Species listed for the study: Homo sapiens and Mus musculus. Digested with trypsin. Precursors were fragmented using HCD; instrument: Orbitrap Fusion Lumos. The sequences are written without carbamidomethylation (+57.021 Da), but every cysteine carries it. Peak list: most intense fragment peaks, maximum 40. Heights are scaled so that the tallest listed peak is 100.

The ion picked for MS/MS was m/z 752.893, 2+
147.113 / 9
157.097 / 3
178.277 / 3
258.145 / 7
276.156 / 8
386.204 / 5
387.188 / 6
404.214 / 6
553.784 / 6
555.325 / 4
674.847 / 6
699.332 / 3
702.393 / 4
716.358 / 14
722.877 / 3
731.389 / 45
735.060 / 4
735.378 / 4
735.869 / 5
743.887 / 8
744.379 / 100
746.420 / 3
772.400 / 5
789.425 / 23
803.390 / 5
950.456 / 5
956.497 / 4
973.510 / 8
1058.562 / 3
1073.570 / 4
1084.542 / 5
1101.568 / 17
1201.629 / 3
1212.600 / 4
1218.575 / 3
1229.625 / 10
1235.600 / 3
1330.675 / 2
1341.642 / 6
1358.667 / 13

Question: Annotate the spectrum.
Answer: {"147.113": "y1", "276.156": "y2", "404.214": "y3", "716.358": "y6", "803.390": "y7", "950.456": "y8", "553.784": "y9^2+", "1235.600": "y10", "674.847": "y11^2+", "157.097": "b1", "555.325": "b4", "702.393": "b5", "789.425": "b6", "973.510": "b8", "1101.568": "b9", "1229.625": "b10", "1358.667": "b11", "258.145": "y2-H2O", "386.204": "y3-H2O", "387.188": "y3-NH3", "699.332": "y6-NH3", "1218.575": "y10-NH3", "1330.675": "y11-H2O", "772.400": "b6-NH3", "1084.542": "b9-NH3", "1212.600": "b10-NH3", "1341.642": "b11-NH3", "1073.570": "a9", "1201.629": "a10", "743.887": "precursor-H2O^2+", "744.379": "precursor-NH3^2+"}

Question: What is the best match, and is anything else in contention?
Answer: (carb)-LIERFSPSQQEK
Probability: 0.90

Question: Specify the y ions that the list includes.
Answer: y1, y2, y3, y6, y7, y8, y9, y10 and y11.

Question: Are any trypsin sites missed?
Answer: The missed-cleavage count is 1, with no cut after R4.